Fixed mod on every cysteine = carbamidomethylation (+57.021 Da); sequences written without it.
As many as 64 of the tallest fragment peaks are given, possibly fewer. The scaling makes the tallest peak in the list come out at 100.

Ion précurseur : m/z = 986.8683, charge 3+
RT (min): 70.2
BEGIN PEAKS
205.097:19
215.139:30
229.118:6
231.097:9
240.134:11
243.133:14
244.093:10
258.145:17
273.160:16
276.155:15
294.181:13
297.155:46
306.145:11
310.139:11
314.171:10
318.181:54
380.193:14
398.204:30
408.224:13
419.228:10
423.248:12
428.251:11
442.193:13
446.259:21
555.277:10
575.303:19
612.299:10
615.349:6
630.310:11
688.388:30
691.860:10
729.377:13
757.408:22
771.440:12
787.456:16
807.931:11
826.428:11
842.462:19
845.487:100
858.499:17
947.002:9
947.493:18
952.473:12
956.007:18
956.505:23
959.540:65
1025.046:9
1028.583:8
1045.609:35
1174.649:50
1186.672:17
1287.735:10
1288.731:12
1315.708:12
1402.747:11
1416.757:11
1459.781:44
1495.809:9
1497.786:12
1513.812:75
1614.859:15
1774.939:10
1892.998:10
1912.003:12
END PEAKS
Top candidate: EGKTDVVITEIGGTVGDIESLPFLEAIR, 0.90
Elemental formula: C131H216N32O45 | Calculated mass: 2957.5597 Da | Precursor error: +7.9 ppm | Protein: CTP synthase (pyrG, A3DGR3) | Location: 133-160 | Order not shown by the fragments: E1-V6, T9-V15, S20-L21, P22-R28
Peak identities: 845.487 [y7]; 423.248 [y7++]; 1045.609 [y9]; 1174.649 [y10]; 1287.735 [y11]; 1402.747 [y12]; 1459.781 [y13]; 630.310 [b6]; 729.377 [b7]; 842.462 [b8]; 1028.583 [y9-NH3]; 297.155 [b3-H2O]; 398.204 [b4-H2O]; 612.299 [b6-H2O]; 691.860 [b14-H2O++]; 240.134 [int. GTV-H2O]; 258.145 [int. GTV]; 314.171 [int. DVV]; 1288.731 [y11 isotope]

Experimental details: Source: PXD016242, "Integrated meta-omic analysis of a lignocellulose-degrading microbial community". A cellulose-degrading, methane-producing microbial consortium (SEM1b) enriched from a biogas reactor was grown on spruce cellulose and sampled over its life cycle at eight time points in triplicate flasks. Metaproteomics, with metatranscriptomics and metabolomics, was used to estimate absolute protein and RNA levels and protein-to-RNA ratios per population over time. Sample details: organism: SEM1b microbial consortium (Ruminiclostridium thermocellum, Coprothermobacter proteolyticus, Methanothermobacter thermautotrophicus and others); material: cells from culture; medium: spruce cellulose medium; time: 23 h. The protease here was trypsin. The peptide ions were fragmented by HCD; the mass spectrometer was Q Exactive.